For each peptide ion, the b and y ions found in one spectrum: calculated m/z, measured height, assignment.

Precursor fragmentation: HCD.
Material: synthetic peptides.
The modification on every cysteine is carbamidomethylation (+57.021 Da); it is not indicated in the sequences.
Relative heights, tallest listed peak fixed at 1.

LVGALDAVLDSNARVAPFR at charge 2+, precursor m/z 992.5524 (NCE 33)
(175.119 0.15) "y1"
(213.160 0.05) "b2"
(270.181 0.03) "b3"
(341.218 0.07) "b4"
(419.240 0.09) "y3"
(454.302 0.02) "b5"
(490.277 0.08) "y4"
(509.283 0.60) "y9++"
(566.797 0.04) "y10++"
(569.329 0.02) "b6"
(640.366 0.08) "b7"
(708.391 1.00) "y13++"
(739.435 0.06) "b8"
(765.905 0.02) "y14++"
(822.447 0.02) "y15++"
(886.476 0.12) "y17++"
(930.527 0.06) "y8"
(967.546 0.08) "b10"
(1017.559 0.27) "y9"
(1132.586 0.05) "y10"
(1565.865 0.02) "b16"

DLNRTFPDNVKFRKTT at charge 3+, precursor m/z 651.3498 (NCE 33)
(120.066 0.08) "y1"
(221.113 0.06) "y2"
(229.118 0.09) "b2"
(300.659 0.02) "b5++"
(326.692 0.04) "y5++"
(343.161 0.02) "b3"
(349.208 0.04) "y3"
(374.193 0.02) "b6++"
(390.740 0.29) "y6++"
(422.719 0.03) "b7++"
(440.274 0.17) "y7++"
(480.233 0.01) "b8++"
(497.296 0.49) "y8++"
(499.262 0.10) "b4"
(505.309 0.12) "y4"
(537.254 0.07) "b9++"
(554.809 0.02) "y9++"
(586.788 0.07) "b10++"
(600.310 0.27) "b5"
(603.336 0.33) "y10++"
(652.378 0.90) "y5"
(676.870 0.06) "y11++"
(724.370 0.04) "b12++"
(727.394 0.05) "y12++"
(747.378 0.76) "b6"
(780.473 1.00) "y6"
(802.421 0.06) "b13++"
(805.444 0.02) "y13++"
(844.431 0.06) "b7"
(862.466 0.13) "y14++"
(866.468 0.13) "b14++"
(879.541 0.13) "y7"
(959.458 0.59) "b8"
(993.584 0.10) "y8"
(1073.501 0.42) "b9"
(1108.611 0.07) "y9"
(1172.569 0.11) "b10"
(1205.664 0.05) "y10"

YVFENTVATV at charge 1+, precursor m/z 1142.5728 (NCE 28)
(219.134 0.05) "y2"
(263.139 0.47) "b2"
(290.171 0.02) "y3"
(389.239 0.02) "y4"
(410.207 0.36) "b3"
(490.287 0.02) "y5"
(539.250 0.52) "b4"
(604.330 0.05) "y6"
(653.293 0.37) "b5"
(754.341 1.00) "b6"
(853.409 0.33) "b7"
(880.441 0.05) "y8"
(924.446 0.17) "b8"
(1025.494 0.09) "b9"

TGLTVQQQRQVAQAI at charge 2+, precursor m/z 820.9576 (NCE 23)
(132.102 0.03) "y1"
(203.139 0.03) "y2"
(272.160 0.03) "b3"
(331.198 0.21) "y3"
(373.208 0.07) "b4"
(402.235 0.21) "y4"
(472.277 0.06) "b5"
(501.303 0.03) "y5"
(570.810 0.10) "b10++"
(585.323 0.01) "y10++"
(600.335 0.05) "b6"
(620.344 0.26) "b11++"
(629.362 0.03) "y6"
(655.862 0.29) "b12++"
(685.381 0.04) "y12++"
(719.892 0.98) "b13++"
(728.394 0.04) "b7"
(741.923 0.04) "y13++"
(755.410 1.00) "b14++"
(785.463 0.08) "y7"
(856.452 0.04) "b8"
(913.521 0.07) "y8"
(1012.553 0.05) "b9"
(1041.580 0.08) "y9"
(1140.612 0.06) "b10"
(1169.639 0.11) "y10"
(1239.680 0.26) "b11"
(1268.707 0.03) "y11"
(1310.718 0.21) "b12"
(1369.755 0.01) "y12"

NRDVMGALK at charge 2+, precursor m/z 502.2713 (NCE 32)
(147.113 0.67) "y1"
(260.197 0.25) "y2"
(271.151 0.02) "b2"
(331.234 0.03) "y3"
(337.158 0.07) "b6++"
(372.677 0.08) "b7++"
(386.178 0.06) "b3"
(388.255 0.08) "y4"
(485.247 0.05) "b4"
(519.296 0.03) "y5"
(616.287 0.08) "b5"
(618.364 0.04) "y6"
(673.309 0.27) "b6"
(733.391 0.04) "y7"
(744.346 1.00) "b7"
(857.430 0.54) "b8"

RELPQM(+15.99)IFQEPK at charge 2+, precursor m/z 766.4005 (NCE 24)
(147.113 0.03) "y1"
(244.166 1.00) "y2"
(373.208 0.09) "y3"
(399.235 0.13) "b3"
(501.267 0.07) "y4"
(516.271 0.03) "b8++"
(580.300 0.02) "b9++"
(644.821 0.13) "b10++"
(648.335 0.08) "y5"
(693.348 0.02) "b11++"
(771.382 0.02) "b6"
(884.466 0.13) "b7"
(1031.534 0.12) "b8"
(1133.566 0.08) "y9"
(1159.593 0.16) "b9"
(1288.635 0.72) "b10"

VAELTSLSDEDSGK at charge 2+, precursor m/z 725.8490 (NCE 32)
(147.113 0.14) "y1"
(171.113 0.79) "b2"
(204.134 0.07) "y2"
(291.166 0.25) "y3"
(300.155 0.72) "b3"
(406.193 0.26) "y4"
(413.239 0.07) "b4"
(514.287 0.03) "b5"
(535.236 0.47) "y5"
(650.263 0.50) "y6"
(737.295 1.00) "y7"
(850.379 0.34) "y8"
(937.411 0.77) "y9"
(1038.459 0.89) "y10"
(1151.543 0.33) "y11"
(1280.585 0.11) "y12"
(1351.622 0.04) "y13"

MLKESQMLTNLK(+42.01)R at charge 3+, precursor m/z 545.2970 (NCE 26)
(175.119 0.05) "y1"
(245.132 0.07) "b2"
(286.679 0.02) "y4++"
(337.203 0.09) "y5++"
(345.224 0.11) "y2"
(359.184 0.07) "b6++"
(373.227 0.01) "b3"
(393.745 0.04) "y6++"
(424.704 0.10) "b7++"
(458.309 0.13) "y3"
(481.246 0.04) "b8++"
(502.269 0.02) "b4"
(531.770 0.06) "b9++"
(572.352 0.40) "y4"
(589.301 0.01) "b5"
(645.333 0.02) "b11++"
(673.399 1.00) "y5"
(695.380 0.15) "y11++"
(717.360 0.27) "b6"
(751.922 0.12) "y12++"
(786.483 0.25) "y6"
(848.400 0.36) "b7"
(917.524 0.07) "y7"
(961.485 0.06) "b8"
(1062.532 0.01) "b9"

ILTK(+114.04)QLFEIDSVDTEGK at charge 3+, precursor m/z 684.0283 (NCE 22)
(147.113 0.03) "y1"
(204.134 0.08) "y2"
(227.175 0.37) "b2"
(328.223 0.05) "b3"
(333.177 0.03) "y3"
(368.180 0.01) "y7++"
(406.255 0.04) "b6++"
(425.693 0.03) "y8++"
(434.225 0.09) "y4"
(479.790 0.07) "b7++"
(482.235 0.15) "y9++"
(544.311 0.26) "b8++"
(546.756 0.06) "y10++"
(549.251 0.29) "y5"
(570.361 0.03) "b4"
(600.853 0.15) "b9++"
(620.291 0.10) "y11++"
(648.320 0.22) "y6"
(658.366 0.17) "b10++"
(676.833 0.03) "y12++"
(698.420 0.10) "b5"
(701.882 0.09) "b11++"
(735.352 0.43) "y7"
(740.862 0.03) "y13++"
(751.417 0.02) "b12++"
(808.930 0.02) "b13++"
(811.504 0.21) "b6"
(850.379 0.99) "y8"
(861.931 0.11) "y14++"
(912.455 1.00) "y15++"
(923.975 0.02) "b15++"
(958.572 0.11) "b7"
(963.463 0.43) "y9"
(968.997 0.19) "y16++"
(1087.615 0.31) "b8"
(1092.505 0.29) "y10"
(1200.699 0.03) "b9"
(1239.574 0.09) "y11"
(1352.658 0.02) "y12"
(1480.717 0.02) "y13"

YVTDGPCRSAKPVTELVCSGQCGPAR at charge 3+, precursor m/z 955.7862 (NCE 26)
(175.119 0.10) "y1"
(263.139 0.22) "b2"
(343.209 0.10) "y3"
(364.187 0.07) "b3"
(400.230 0.14) "y4"
(479.214 0.07) "b4"
(496.705 0.05) "y9++"
(560.261 0.08) "y5"
(618.296 0.10) "b11++"
(666.822 0.11) "b12++"
(688.320 0.05) "y6"
(716.356 0.13) "b13++"
(745.341 0.21) "y7"
(815.887 0.18) "y15++"
(831.401 0.20) "b15++"
(832.373 0.36) "y8"
(879.935 0.06) "y16++"
(887.943 0.18) "b16++"
(937.477 0.25) "b17++"
(949.420 0.18) "b8"
(992.404 1.00) "y9"
(1017.493 0.09) "b18++"
(1061.009 0.06) "b19++"
(1091.472 0.61) "y10"
(1107.489 0.17) "b10"
(1165.562 0.09) "y21++"
(1194.073 0.15) "y22++"
(1204.556 0.23) "y11"
(1235.584 0.33) "b11"
(1251.586 0.06) "y23++"
(1302.110 0.15) "y24++"
(1333.599 0.10) "y12"
(1434.646 0.19) "y13"
(1630.768 0.19) "y15"